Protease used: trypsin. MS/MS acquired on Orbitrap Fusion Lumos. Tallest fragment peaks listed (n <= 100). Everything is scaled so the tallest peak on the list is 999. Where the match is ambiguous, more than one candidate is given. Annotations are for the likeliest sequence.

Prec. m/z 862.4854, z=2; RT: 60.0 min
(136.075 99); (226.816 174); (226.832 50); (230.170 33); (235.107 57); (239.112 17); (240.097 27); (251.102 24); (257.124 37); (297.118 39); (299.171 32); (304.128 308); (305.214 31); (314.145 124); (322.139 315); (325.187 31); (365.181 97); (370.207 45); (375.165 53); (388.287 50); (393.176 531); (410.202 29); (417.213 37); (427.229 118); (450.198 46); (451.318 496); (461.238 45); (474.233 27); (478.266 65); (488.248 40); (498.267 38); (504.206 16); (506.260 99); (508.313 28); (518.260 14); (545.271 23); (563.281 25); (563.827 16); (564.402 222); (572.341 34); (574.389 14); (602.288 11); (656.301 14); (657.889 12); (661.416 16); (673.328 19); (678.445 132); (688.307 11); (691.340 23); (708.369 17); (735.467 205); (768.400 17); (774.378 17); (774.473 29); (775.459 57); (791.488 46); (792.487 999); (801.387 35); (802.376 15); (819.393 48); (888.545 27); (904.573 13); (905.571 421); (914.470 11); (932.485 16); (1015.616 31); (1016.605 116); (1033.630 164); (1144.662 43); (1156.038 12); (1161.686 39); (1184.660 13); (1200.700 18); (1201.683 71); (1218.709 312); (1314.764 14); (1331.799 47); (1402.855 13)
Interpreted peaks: imm. Y at 136.075; internal YA at 235.107; internal SY at 251.102; internal QQ at 257.124; internal IGQ at 299.171; b3-H2O at 304.128; whole tag at 305.214; internal GQQ at 314.145; b3 at 322.139; a4 at 365.181; internal QQI at 370.207; b4-H2O at 375.165; b4 at 393.176; internal IGQQ at 427.229; y1 at 451.318; a5 at 478.266; b5-H2O at 488.248; b5 at 506.260; b6-H2O at 545.271; b6 at 563.281; y2 at 564.402; y10-NH3^2+ at 657.889; y3-NH3 at 661.416; b7-H2O at 673.328; y3 at 678.445; b7 at 691.340; y4 at 735.467; y5-NH3 at 775.459; y5 at 792.487; b8-H2O at 801.387; b8-NH3 at 802.376; b8 at 819.393; y6-NH3 at 888.545; y6 at 905.571; b9-H2O at 914.470; b9 at 932.485; y7-NH3 at 1016.605; y7 at 1033.630; y8-NH3 at 1144.662; y8 at 1161.686; y9-NH3 at 1201.683; y9 at 1218.709; y10-NH3 at 1314.764; y10 at 1331.799
What it could be:
1) ASYAIGQQIGGNLK[+304.2071] | 98%
Formula: C70[13C]7H127N19[15N]2O23 | Precursor error: -1.6 ppm | Intensity explained: 85% | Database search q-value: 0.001 | Source protein: Peptidyl-prolyl cis-trans isomerase (fkpA, Q6MK44) | Position in protein: 33-46 | Taxon: Bdellovibrio bacteriovorus